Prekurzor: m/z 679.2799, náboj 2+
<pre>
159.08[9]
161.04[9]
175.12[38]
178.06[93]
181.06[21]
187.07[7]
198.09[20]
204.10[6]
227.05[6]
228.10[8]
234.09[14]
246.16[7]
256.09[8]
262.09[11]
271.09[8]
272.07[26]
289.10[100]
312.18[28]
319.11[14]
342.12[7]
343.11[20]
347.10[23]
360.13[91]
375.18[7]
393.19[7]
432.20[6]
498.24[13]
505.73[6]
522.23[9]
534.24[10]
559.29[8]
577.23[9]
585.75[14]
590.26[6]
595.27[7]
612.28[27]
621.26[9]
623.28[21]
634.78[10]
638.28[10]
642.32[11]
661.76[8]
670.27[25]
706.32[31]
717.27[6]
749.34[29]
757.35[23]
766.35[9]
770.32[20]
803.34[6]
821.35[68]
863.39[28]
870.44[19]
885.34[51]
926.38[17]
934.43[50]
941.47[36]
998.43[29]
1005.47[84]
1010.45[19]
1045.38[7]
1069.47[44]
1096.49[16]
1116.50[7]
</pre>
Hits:
- C(+57.02)QALDM(+15.99)TEM(+15.99)AR	confident
Mods: carbamidomethylation on C1, oxidation on M6 and oxidation on M9 | Elemental formula: C51H88N16O21S3 | Calculated monoisotopic mass: 1356.5472 Da | Explained intensity: 54% | Backbone bonds with an ion: 9 of 10 | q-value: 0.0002 | From protein: Kininogen-1 (Kng1, O08677) | Precursor neutral mass: 1356.545 Da | Stretches of unproven order: C1-Q2
Peak assignments: 175.12 = y1, 246.16 = y2, 393.19 = y3, 522.23 = y4, 623.28 = y5, 770.32 = y6, 885.34 = y7, 998.43 = y8, 1069.47 = y9, 289.10 = b2, 360.13 = b3, 559.29 = y5-CH4SO, 706.32 = y6-CH4SO, 821.35 = y7-CH4SO, 934.43 = y8-CH4SO, 1005.47 = y9-CH4SO, 590.26 = y10-H2O²⁺, 271.09 = b2-H2O, 272.07 = b2-NH3, 342.12 = b3-H2O, 343.11 = b3-NH3, 717.27 = b6-H2O, 670.27 = p-H2O²⁺

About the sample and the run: The sample originates from Mus musculus. The study asks how loss of the intracellular protein disulphide isomerase ERp5 (Pdia6) affects platelet ER stress and secretion, using mice with a platelet-specific ERp5 knockout (Pf4Cre+/ERp5fl/fl) and wild-type controls. Platelet lysates and thrombin-activated releasates were profiled by label-free proteomics. Conditions of this sample: genotype: wild type; material: platelet releasate; treatment: thrombin 0.5 U/ml; time: 5 min; sex: male. The sample was digested using trypsin. Run on Q Exactive HF, fragmented with HCD.